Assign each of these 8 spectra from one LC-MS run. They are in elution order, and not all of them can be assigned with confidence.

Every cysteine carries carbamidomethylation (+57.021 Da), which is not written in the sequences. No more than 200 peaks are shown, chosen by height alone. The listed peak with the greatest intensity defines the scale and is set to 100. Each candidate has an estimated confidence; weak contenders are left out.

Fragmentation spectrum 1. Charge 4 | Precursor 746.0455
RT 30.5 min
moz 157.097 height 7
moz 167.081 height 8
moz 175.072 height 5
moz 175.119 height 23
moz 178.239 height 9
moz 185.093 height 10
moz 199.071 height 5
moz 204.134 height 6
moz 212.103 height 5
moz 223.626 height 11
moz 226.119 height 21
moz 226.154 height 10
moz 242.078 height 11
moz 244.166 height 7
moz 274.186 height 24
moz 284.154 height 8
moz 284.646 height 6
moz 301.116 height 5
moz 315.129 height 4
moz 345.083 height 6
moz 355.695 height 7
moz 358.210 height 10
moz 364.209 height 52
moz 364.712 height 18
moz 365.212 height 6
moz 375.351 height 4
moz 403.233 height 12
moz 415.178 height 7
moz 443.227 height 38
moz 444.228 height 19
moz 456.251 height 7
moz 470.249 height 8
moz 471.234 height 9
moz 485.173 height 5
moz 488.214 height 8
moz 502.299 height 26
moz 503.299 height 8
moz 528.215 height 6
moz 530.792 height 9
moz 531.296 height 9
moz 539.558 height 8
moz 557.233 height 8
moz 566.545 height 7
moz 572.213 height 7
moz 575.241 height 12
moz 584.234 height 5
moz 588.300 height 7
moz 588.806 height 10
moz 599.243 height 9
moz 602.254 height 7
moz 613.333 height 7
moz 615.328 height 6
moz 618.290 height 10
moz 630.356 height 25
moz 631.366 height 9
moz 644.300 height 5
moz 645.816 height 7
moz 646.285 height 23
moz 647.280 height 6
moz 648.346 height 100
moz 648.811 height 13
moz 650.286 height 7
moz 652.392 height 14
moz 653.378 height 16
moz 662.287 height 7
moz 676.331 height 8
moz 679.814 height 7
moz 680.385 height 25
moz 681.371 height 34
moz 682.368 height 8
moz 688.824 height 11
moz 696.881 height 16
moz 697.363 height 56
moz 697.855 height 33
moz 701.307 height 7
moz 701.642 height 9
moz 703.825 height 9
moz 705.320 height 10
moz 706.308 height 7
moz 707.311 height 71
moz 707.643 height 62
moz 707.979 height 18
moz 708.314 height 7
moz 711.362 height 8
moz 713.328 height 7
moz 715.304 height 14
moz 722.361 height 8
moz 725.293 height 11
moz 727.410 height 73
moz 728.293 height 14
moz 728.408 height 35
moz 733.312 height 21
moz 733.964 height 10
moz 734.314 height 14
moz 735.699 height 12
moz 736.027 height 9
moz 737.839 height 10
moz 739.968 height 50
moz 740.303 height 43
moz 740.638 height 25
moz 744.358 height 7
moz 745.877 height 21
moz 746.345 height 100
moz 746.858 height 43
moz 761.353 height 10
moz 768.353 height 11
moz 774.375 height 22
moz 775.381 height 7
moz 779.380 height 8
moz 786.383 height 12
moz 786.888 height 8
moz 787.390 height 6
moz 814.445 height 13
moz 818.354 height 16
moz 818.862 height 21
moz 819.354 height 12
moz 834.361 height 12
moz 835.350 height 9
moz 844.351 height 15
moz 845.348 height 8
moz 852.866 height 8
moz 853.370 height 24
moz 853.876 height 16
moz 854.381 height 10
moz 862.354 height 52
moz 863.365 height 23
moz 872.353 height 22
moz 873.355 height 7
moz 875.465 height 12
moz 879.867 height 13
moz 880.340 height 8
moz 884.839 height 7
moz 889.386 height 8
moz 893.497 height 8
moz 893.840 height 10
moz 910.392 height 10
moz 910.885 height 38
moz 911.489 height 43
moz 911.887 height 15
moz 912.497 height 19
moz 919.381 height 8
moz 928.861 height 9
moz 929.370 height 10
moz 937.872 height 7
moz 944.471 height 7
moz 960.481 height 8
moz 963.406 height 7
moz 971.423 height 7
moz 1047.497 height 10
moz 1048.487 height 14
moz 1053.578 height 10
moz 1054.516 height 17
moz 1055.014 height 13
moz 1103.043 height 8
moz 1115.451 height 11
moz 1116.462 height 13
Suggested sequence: SRDESASETS[+79.9663]T[+79.9663]PSEHS[+79.9663]AAPSPQVEVR
Estimated confidence: 0.30
Runners-up: SRDESASETST[+79.9663]PS[+79.9663]EHS[+79.9663]AAPSPQVEVR - 0.25; SRDESASETS[+79.9663]T[+79.9663]PS[+79.9663]EHSAAPSPQVEVR - 0.20; SRDESASETS[+79.9663]TPS[+79.9663]EHS[+79.9663]AAPSPQVEVR - 0.10
Organism: Mus musculus | Neutral mass: 2980.153 Da
What each peak is (first sequence): 175.119 (y(1)), 274.186 (y(2)), 403.233 (y(3)), 502.299 (y(4)), 630.356 (y(5)), 727.410 (y(6)), 364.209 (y(6)++), 814.445 (y(7)), 911.489 (y(8)), 456.251 (y(8)++), 1053.578 (y(10)), 488.214 (b(4)), 575.241 (b(5)), 646.285 (b(6)), 733.312 (b(7)), 862.354 (b(8)), 963.406 (b(9)), 613.333 (y(5)-NH3), 355.695 (y(6)-NH3++), 893.497 (y(8)-H2O), 557.233 (b(5)-H2O), 315.129 (b(6)-NH3++), 715.304 (b(7)-H2O), 844.351 (b(8)-H2O), 705.320 (a(7)), 834.361 (a(8)), 364.712 (y(6)++ isotope), 365.212 (y(6)++ 2nd isotope), 503.299 (y(4) isotope), 728.408 (y(6) isotope), 734.314 (b(7) isotope), 845.348 (b(8)-H2O isotope), 863.365 (b(8) isotope), 912.497 (y(8) isotope)

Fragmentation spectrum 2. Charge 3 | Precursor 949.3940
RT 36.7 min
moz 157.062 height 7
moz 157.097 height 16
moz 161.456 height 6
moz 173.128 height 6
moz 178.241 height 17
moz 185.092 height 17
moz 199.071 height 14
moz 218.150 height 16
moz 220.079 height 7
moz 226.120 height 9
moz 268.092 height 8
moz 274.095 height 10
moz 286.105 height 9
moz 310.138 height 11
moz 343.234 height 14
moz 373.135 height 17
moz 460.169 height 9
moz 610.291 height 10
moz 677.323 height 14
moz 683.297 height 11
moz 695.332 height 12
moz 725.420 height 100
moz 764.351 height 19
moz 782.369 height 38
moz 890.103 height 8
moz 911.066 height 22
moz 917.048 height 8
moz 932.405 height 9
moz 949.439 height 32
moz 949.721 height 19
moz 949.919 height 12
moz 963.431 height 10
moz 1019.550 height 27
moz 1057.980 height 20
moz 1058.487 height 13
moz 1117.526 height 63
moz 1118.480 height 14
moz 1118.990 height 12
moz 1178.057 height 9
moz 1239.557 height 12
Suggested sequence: SPDSGLDCGSEEEESRFSFRSTS[+79.9663]AK as its M+1 isotope
Estimated confidence: 0.25
Runners-up: SPDSGLDCGSEEEESRFSFRS[+79.9663]TSAK as its M+1 isotope - 0.10; SPDSGLDCGSEEEESRFS[+79.9663]FRSTSAK as its M+1 isotope - 0.10; something else - 0.55
Neutral mass: 2845.160 Da (M+1 peak)
What each peak is (first sequence): 218.150 (y(2)), 963.431 (y(8)), 677.323 (y(11)++), 185.092 (b(2)), 157.097 (a(2))

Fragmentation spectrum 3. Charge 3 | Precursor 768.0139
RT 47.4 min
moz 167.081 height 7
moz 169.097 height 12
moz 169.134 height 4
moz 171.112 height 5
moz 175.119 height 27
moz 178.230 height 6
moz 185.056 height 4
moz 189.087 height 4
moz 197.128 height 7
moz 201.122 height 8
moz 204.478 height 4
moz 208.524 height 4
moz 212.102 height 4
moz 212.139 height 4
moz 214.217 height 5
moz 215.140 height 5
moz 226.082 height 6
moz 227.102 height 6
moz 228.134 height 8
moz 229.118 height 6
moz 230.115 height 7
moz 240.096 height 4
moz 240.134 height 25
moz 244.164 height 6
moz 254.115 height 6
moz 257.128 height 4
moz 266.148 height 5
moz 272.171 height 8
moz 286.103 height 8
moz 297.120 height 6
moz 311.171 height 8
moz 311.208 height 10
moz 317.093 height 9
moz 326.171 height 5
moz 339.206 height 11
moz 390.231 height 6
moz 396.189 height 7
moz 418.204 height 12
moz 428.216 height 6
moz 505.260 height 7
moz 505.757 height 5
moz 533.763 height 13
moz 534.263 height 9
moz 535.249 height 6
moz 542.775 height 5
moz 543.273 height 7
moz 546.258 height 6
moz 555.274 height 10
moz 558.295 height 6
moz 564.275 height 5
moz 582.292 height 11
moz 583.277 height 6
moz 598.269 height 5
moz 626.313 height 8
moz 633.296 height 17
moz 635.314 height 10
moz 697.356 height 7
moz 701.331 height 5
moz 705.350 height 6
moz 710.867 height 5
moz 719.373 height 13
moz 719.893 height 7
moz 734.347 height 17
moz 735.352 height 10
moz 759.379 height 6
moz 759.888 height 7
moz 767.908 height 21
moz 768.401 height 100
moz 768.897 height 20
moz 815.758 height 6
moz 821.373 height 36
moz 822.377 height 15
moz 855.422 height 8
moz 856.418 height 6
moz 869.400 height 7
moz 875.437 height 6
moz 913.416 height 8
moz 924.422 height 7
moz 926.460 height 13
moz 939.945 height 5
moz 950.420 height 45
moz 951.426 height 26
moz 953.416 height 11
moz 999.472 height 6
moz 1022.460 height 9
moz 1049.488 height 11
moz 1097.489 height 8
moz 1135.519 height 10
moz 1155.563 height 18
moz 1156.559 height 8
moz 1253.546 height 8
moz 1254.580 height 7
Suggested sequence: KAEGATLS[+79.9663]N[+0.9840]ATGAVESTSQAGDR
Estimated confidence: 0.90
Organism: Mus musculus | Neutral mass: 2301.020 Da
What each peak is: 175.119 (y(1)), 418.204 (y(4)), 546.258 (y(5)), 633.296 (y(6)), 734.347 (y(7)), 821.373 (y(8)), 950.420 (y(9)), 1049.488 (y(10)), 558.295 (b(6)), 1253.546 (b(13)), 311.171 (b(3)-H2O), 855.422 (b(9)-H3PO4), 428.216 (b(9)-H3PO4++), 926.460 (b(10)-H3PO4), 542.775 (b(12)-H3PO4++), 1155.563 (b(13)-H3PO4), 212.102 (int. GAT-H2O), 228.134 (int. GAV), 230.115 (int. GAT), 735.352 (y(7) isotope), 822.377 (y(8) isotope), 856.418 (b(9)-H3PO4 isotope), 951.426 (y(9) isotope), 1156.559 (b(13)-H3PO4 isotope)

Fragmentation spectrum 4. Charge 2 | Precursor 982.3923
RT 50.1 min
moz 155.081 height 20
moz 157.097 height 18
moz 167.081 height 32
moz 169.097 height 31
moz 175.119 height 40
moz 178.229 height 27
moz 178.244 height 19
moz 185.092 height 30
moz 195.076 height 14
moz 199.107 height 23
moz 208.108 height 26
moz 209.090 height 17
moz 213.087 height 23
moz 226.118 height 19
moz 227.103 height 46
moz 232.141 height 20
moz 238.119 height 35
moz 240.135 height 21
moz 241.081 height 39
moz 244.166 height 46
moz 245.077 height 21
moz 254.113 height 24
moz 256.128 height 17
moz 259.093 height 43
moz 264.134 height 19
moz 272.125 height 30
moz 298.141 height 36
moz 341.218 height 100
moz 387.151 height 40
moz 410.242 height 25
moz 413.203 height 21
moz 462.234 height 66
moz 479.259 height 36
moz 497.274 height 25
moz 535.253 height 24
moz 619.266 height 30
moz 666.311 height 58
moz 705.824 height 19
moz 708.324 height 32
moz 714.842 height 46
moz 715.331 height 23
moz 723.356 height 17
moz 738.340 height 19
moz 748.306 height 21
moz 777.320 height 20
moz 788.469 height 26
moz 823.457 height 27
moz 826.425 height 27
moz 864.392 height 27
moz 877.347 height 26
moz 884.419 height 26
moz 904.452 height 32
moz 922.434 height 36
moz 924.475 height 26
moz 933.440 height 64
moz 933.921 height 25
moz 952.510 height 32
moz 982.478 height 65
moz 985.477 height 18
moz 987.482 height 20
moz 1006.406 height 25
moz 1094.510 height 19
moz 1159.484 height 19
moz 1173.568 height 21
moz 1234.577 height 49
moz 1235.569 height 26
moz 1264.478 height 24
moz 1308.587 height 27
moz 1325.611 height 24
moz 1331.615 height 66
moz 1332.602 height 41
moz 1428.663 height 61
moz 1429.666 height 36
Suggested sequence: SPSDLS[+79.9663]PES[+79.9663]PVLSS[+79.9663]PPK
Estimated confidence: 0.95
Neutral mass: 1962.770 Da
What each peak is: 244.166 (y(2)), 341.218 (y(3)), 904.452 (y(8)), 185.092 (b(2)), 272.125 (b(3)), 387.151 (b(4)), 410.242 (y(4)-H3PO4), 497.274 (y(5)-H3PO4), 167.081 (b(2)-H2O), 254.113 (b(3)-H2O), 666.311 (b(7)-H3PO4), 157.097 (a(2)), 413.203 (int. PSDL)

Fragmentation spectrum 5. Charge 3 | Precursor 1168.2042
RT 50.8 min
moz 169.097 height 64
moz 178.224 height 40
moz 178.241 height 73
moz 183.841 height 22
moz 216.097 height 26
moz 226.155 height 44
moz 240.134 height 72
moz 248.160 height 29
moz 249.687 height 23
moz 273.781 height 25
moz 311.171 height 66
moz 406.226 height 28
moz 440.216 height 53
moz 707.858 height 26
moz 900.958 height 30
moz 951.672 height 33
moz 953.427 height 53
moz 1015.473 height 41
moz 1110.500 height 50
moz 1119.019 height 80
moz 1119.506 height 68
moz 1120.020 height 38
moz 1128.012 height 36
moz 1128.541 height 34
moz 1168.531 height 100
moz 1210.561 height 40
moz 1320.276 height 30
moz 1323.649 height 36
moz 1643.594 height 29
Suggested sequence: TAPAAAETTNESETVPKS[+79.9663]PTDLTGVCSSNVSATK as its M+1 isotope
Estimated confidence: 0.30
Runners-up: TAPAAAETTNES[+79.9663]ETVPKSPTDLTGVCSSNVSATK as its M+1 isotope - 0.10; TAPAAAETTNESET[+79.9663]VPKSPTDLTGVCSSNVSATK as its M+1 isotope - 0.05; TAPAAAET[+79.9663]TNESETVPKSPTDLTGVCSSNVSATK as its M+1 isotope - 0.05; something else - 0.50
Neutral mass: 3501.591 Da (M+1 peak)
What each peak is (first sequence): 248.160 (y(2)), 406.226 (y(4)), 953.427 (y(9)), 1210.561 (y(12)), 1323.649 (y(13)), 1110.500 (y(32)+++)

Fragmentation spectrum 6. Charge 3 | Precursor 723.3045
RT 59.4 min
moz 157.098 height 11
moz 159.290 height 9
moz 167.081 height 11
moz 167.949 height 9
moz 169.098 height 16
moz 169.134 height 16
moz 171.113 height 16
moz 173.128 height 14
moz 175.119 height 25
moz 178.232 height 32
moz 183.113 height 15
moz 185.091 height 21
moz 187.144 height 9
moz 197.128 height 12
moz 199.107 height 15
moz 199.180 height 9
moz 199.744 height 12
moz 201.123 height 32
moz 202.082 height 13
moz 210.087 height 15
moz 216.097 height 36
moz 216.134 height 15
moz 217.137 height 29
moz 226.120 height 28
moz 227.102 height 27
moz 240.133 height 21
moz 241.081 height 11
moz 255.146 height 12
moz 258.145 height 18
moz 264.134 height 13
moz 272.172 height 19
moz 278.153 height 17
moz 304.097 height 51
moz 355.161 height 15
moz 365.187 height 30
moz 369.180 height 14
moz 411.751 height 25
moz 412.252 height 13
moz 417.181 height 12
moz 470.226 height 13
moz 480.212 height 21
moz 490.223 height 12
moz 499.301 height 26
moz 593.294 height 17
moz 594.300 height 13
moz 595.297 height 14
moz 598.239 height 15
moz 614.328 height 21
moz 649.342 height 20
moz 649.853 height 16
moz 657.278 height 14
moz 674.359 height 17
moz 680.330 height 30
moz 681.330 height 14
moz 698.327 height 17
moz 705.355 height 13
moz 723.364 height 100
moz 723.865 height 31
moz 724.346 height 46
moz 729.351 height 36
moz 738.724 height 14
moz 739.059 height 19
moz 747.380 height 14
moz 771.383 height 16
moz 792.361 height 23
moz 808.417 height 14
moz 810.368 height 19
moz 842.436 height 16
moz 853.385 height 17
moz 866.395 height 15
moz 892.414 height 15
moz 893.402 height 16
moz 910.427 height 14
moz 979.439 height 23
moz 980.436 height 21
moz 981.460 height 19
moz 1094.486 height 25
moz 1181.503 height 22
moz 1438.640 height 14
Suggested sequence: GDMISQSGLSNST[+79.9663]ESLDSMK as its M+1 isotope
Estimated confidence: 0.35
Runners-up: GDMISQSGLSNS[+79.9663]TESLDSMK as its M+1 isotope - 0.30; GDMISQS[+79.9663]GLSNSTESLDSMK as its M+1 isotope - 0.10; GDMIS[+79.9663]QSGLSNSTESLDSMK as its M+1 isotope - 0.05; something else - 0.20
Organism: Mus musculus | Neutral mass: 2166.892 Da (M+1 peak)
What each peak is (first sequence): 278.153 (y(2)), 365.187 (y(3)), 480.212 (y(4)), 593.294 (y(5)), 680.330 (y(6)), 304.097 (b(3)), 417.181 (b(4)), 892.414 (y(8)-H3PO4), 979.439 (y(9)-H3PO4), 490.223 (y(9)-H3PO4++), 594.300 (y(5) isotope), 681.330 (y(6) isotope), 980.436 (y(9)-H3PO4 isotope)

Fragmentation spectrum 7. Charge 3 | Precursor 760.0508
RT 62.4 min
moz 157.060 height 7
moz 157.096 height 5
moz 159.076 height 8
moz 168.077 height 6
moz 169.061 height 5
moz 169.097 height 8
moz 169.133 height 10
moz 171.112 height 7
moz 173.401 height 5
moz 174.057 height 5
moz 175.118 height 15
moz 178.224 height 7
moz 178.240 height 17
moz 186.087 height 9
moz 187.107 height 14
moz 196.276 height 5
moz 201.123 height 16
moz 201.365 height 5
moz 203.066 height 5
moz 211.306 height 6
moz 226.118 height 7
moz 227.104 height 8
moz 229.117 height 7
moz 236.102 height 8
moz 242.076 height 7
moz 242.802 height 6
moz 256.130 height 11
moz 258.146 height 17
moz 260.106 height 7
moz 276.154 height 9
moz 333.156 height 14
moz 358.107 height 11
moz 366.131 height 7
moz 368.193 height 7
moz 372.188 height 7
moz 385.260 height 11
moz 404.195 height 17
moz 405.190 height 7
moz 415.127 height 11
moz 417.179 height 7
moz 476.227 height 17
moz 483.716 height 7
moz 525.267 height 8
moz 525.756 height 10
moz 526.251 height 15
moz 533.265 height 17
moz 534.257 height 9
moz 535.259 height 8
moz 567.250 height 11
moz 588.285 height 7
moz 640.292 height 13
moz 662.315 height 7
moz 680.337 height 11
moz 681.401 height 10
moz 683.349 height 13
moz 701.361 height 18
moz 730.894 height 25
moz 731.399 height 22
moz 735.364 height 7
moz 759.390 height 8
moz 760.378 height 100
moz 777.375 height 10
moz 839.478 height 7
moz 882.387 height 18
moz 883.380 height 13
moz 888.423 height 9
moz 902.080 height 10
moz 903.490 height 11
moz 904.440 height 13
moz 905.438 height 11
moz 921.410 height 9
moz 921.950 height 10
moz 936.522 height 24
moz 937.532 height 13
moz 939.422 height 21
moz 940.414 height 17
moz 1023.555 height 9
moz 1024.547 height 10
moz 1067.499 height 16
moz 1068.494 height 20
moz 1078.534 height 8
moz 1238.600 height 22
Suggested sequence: SS[+79.9663]PPAPSLPPGSVSPGTPQALPR as its M+1 isotope
Estimated confidence: 0.65
Runners-up: S[+79.9663]SPPAPSLPPGSVSPGTPQALPR as its M+1 isotope - 0.10; SSPPAPS[+79.9663]LPPGSVSPGTPQALPR as its M+1 isotope - 0.10
Organism: Mus musculus | Neutral mass: 2277.131 Da (M+1 peak)
What each peak is (first sequence): 175.118 (y(1)), 681.401 (y(6)), 839.478 (y(8)), 936.522 (y(9)), 1023.555 (y(10)), 730.894 (y(15)++), 157.060 (b(2)-H3PO4), 731.399 (y(15)++ isotope), 937.532 (y(9) isotope)

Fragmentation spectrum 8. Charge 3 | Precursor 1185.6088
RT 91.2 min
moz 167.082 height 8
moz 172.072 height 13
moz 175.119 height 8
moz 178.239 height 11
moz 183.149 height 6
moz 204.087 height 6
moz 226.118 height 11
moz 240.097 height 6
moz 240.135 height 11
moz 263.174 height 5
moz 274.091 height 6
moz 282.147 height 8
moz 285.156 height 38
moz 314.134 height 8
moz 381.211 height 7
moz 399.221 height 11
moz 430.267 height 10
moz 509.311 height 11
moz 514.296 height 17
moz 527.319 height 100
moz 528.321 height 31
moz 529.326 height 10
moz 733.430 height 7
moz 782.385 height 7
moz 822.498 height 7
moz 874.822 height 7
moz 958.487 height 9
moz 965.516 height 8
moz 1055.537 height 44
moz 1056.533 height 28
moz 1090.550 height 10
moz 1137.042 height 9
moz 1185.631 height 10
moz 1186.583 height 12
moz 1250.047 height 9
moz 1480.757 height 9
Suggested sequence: NGIYPLTAFGLPRPQQPQQEEVTS[+79.9663]PVVPPSVK as its M+1 isotope
Estimated confidence: 0.50
Runners-up: NGIYPLTAFGLPRPQQPQQEEVT[+79.9663]SPVVPPSVK as its M+1 isotope - 0.10; something else - 0.40
Neutral mass: 3553.805 Da (M+1 peak)
What each peak is (first sequence): 430.267 (y(4)), 527.319 (y(5)), 1090.550 (y(10)), 172.072 (b(2)), 285.156 (b(3)), 509.311 (y(5)-H2O), 226.118 (int. PQ), 282.147 (int. PPS), 381.211 (int. VPPS), 528.321 (y(5) isotope), 529.326 (y(5) 2nd isotope)

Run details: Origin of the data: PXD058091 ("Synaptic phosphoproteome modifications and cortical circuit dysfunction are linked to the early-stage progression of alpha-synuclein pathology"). The biological material was derived from Mus musculus. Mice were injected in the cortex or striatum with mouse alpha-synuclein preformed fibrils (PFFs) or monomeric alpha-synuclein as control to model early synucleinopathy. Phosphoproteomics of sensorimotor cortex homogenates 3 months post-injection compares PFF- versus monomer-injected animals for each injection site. Sample details: strain: C57; material: sensorimotor cortex homogenate; treatment: alpha-synuclein preformed fibrils; time: 3 months post-injection; extract: phosphopeptide enrichment (PolyMAC). Proteins were digested with trypsin. Instrument used: Orbitrap Fusion Lumos. Fragmentation used: HCD.